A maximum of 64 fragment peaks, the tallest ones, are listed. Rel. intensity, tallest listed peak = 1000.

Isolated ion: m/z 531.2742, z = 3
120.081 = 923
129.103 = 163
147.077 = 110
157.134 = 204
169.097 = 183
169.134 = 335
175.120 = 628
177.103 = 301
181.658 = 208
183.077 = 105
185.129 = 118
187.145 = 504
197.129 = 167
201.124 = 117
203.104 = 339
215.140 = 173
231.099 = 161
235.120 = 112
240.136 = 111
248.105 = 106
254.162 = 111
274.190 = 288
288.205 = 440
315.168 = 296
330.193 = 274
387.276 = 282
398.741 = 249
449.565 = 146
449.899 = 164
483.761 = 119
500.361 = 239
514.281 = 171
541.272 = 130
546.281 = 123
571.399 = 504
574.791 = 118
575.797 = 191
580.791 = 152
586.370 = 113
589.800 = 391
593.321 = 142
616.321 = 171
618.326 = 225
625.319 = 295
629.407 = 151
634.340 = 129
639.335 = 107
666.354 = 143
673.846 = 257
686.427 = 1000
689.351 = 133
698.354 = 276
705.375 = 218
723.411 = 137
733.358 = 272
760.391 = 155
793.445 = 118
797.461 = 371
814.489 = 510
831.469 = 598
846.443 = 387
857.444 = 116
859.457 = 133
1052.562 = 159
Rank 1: VPPRPYVM(+15.99)PHSPAAG
Confidence: about even, 60%
Competing matches: none of these, about even, 40%
Peak annotations:
120.081 = 923 (n/a)
129.103 = 163 (n/a)
147.077 = 110 (y2)
157.134 = 204 (n/a)
169.097 = 183 (n/a)
169.134 = 335 (a2)
175.120 = 628 (n/a)
177.103 = 301 (n/a)
181.658 = 208 (n/a)
183.077 = 105 (n/a)
185.129 = 118 (n/a)
187.145 = 504 (n/a)
197.129 = 167 (b2)
201.124 = 117 (n/a)
203.104 = 339 (n/a)
215.140 = 173 (n/a)
231.099 = 161 (n/a)
235.120 = 112 (n/a)
240.136 = 111 (n/a)
248.105 = 106 (n/a)
254.162 = 111 (n/a)
274.190 = 288 (n/a)
288.205 = 440 (n/a)
315.168 = 296 (y4)
330.193 = 274 (n/a)
387.276 = 282 (n/a)
398.741 = 249 (n/a)
449.565 = 146 (n/a)
449.899 = 164 (n/a)
483.761 = 119 (n/a)
500.361 = 239 (n/a)
514.281 = 171 (n/a)
541.272 = 130 (n/a)
546.281 = 123 (n/a)
571.399 = 504 (n/a)
574.791 = 118 (n/a)
575.797 = 191 (n/a)
580.791 = 152 (n/a)
586.370 = 113 (n/a)
589.800 = 391 (n/a)
593.321 = 142 (n/a)
616.321 = 171 (n/a)
618.326 = 225 (n/a)
625.319 = 295 (n/a)
629.407 = 151 (n/a)
634.340 = 129 (n/a)
639.335 = 107 (b11++)
666.354 = 143 (y13-CH4SO++)
673.846 = 257 (n/a)
686.427 = 1000 (n/a)
689.351 = 133 (y13-H2O++)
698.354 = 276 (y13++)
705.375 = 218 (n/a)
723.411 = 137 (n/a)
733.358 = 272 (n/a)
760.391 = 155 (n/a)
793.445 = 118 (n/a)
797.461 = 371 (n/a)
814.489 = 510 (n/a)
831.469 = 598 (n/a)
846.443 = 387 (n/a)
857.444 = 116 (n/a)
859.457 = 133 (n/a)
1052.562 = 159 (n/a)

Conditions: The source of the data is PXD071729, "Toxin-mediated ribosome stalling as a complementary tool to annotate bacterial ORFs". The sample derives from Mycobacterium tuberculosis H37Rv. Proteins were cut into peptides with trypsin. Which instrument? Orbitrap Eclipse.